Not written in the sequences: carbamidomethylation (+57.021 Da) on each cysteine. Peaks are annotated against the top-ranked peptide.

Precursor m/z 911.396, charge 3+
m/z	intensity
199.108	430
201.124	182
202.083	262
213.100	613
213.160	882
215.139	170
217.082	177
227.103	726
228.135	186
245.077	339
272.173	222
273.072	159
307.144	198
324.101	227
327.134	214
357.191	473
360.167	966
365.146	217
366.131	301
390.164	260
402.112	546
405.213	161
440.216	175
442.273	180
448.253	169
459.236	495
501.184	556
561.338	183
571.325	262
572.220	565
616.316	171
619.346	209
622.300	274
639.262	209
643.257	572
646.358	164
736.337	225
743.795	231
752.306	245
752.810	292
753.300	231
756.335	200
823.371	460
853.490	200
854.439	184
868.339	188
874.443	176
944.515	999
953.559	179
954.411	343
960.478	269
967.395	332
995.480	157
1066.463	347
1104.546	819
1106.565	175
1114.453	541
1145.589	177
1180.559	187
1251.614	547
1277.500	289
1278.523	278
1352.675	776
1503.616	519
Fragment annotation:
ion	m/z
y2	213.10
y3	360.17
y4	459.24
y5	622.30
y6	736.34
y7	823.37
y8	954.41
y9	1114.45
y10	1277.50
y10++	639.26
y12	1503.62
y12++	752.31
b2	213.16
b7	854.44
y12-NH3++	743.80
internal-YSN	365.15
internal-SDY	366.13
internal-PEY	390.16
y12++ isotope	752.81
Ranking:
1. LVISDYYSNSSPEYCMSNYVFGH - 99%
Mods: only the fixed ones
Elemental formula: C122H170N28O40S2
Theoretical neutral mass: 2731.1571 Da
Cleavages seen: 12 of 22
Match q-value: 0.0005
Cleavage: one end was not made by the enzyme

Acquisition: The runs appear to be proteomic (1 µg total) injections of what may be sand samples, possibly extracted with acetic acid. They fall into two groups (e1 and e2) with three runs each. Enzymatic digestion was performed using trypsin. Fragmented by HCD.